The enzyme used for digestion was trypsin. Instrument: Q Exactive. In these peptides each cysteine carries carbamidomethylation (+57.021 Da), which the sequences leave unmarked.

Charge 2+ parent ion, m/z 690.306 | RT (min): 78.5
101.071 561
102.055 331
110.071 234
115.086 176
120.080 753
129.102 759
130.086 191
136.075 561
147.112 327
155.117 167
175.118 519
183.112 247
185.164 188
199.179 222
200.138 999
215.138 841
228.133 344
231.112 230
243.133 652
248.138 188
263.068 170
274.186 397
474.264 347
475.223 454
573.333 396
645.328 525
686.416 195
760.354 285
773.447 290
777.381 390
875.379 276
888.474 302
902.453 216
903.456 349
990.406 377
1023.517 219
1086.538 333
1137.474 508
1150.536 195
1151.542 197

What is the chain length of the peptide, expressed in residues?
Residue count: 13.

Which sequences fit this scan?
{"LEFDDDGLGGEGR": "99%"}

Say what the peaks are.
imm E at 102.06; imm F at 120.08; y1 at 175.12; a2 at 215.14; int. GLG at 228.13; b2 at 243.13; y5 at 475.22; y7 at 645.33; y8 at 760.35; y9 at 875.38; y10 at 990.41; y11 at 1137.47